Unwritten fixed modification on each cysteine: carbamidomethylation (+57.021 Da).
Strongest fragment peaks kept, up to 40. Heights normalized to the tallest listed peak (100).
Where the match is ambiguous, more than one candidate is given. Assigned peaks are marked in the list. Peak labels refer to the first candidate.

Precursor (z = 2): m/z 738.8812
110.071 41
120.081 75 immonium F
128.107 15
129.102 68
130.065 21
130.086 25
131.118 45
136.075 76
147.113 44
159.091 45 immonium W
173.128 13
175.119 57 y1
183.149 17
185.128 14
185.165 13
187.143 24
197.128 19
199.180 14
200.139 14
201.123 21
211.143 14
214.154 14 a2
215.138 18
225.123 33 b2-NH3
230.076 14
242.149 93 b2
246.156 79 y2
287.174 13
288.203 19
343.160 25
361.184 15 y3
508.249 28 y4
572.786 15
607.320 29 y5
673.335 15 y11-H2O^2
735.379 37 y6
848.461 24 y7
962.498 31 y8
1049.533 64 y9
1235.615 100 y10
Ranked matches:
* IQWSNLQVFDAR [near certain, 99%]
Modifications: none | Mass error: -2.9 ppm | Matched intensity: 55% | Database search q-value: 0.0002 | Organism: Mus musculus

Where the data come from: The biological source of the sample is Mus musculus. Conditions of this sample: strain: C57BL/6; material: jejunum enterocytes. Cleavage enzyme: trypsin. Fragmentation used: HCD.